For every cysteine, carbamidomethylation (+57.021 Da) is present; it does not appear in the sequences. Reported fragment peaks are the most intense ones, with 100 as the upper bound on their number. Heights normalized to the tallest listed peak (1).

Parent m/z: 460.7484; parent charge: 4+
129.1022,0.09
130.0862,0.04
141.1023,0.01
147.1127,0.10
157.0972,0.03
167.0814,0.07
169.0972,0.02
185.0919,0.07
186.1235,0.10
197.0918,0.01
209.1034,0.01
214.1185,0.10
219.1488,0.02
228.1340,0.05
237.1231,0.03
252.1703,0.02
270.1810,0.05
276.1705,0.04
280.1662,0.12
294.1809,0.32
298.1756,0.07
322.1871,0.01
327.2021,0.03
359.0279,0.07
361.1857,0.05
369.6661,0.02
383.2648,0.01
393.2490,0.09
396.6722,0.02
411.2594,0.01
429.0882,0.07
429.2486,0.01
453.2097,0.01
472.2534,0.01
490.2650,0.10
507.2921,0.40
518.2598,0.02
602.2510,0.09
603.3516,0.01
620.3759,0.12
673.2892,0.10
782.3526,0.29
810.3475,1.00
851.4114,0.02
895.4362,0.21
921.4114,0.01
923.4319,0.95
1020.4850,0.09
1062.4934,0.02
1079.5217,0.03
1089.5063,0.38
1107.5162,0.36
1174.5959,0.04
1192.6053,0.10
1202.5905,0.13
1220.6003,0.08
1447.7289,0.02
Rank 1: TNRDDAHIPSLINVFK
Probability: 0.99
PTMs: none
Chemical formula: C81H130N24O25
Precursor error: +0.3 ppm
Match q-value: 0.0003
Protein: NADH-quinone oxidoreductase subunit C (nuoC, A0A060HQG4)
Location: 161-176
Precursor neutral mass: 1838.964 Da
Order not shown by the fragments: T1-R3
Interpreted peaks:
m/z 129.1022: y1-H2O+
m/z 130.0862: y1-NH3+
m/z 147.1127: y1+
m/z 157.0972: internal PS-CO
m/z 167.0814: internal PS-H2O
m/z 185.0919: internal PS
m/z 186.1235: internal NV-CO
m/z 209.1034: internal AH
m/z 214.1185: internal NV
m/z 228.1340: internal IN
m/z 276.1705: y2-H2O+
m/z 280.1662: internal IPS-H2O
m/z 294.1809: y2+
m/z 298.1756: internal IPS
m/z 322.1871: internal AHI
m/z 327.2021: internal INV
m/z 361.1857: internal NVF
m/z 393.2490: y3+
m/z 396.6722: b7-H2O++
m/z 411.2594: internal IPSL
m/z 453.2097: b8-H2O++
m/z 490.2650: y13+++
m/z 507.2921: y4+
m/z 602.2510: b5+
m/z 603.3516: y5-NH3+
m/z 620.3759: y5+
m/z 673.2892: b6+
m/z 782.3526: a7+
m/z 810.3475: b7+
m/z 895.4362: a8+
m/z 923.4319: b8+
m/z 1020.4850: b9+
m/z 1079.5217: a10+
m/z 1089.5063: b10-H2O+
m/z 1107.5162: b10+
m/z 1192.6053: a11+
m/z 1202.5905: b11-H2O+
m/z 1220.6003: b11+
m/z 1447.7289: b13+

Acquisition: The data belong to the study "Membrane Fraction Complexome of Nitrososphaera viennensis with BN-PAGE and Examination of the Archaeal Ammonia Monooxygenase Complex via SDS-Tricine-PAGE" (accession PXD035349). Sample species: Nitrososphaera viennensis EN76. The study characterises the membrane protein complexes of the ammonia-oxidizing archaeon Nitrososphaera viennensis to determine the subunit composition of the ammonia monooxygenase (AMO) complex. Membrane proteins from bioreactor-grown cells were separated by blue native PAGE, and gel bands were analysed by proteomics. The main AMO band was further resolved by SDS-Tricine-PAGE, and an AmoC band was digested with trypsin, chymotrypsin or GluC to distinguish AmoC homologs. Protease used: trypsin. Mass spectrometer: Q Exactive HF. Fragment m/z values are singly charged equivalents where a charge could be assigned, and as recorded otherwise.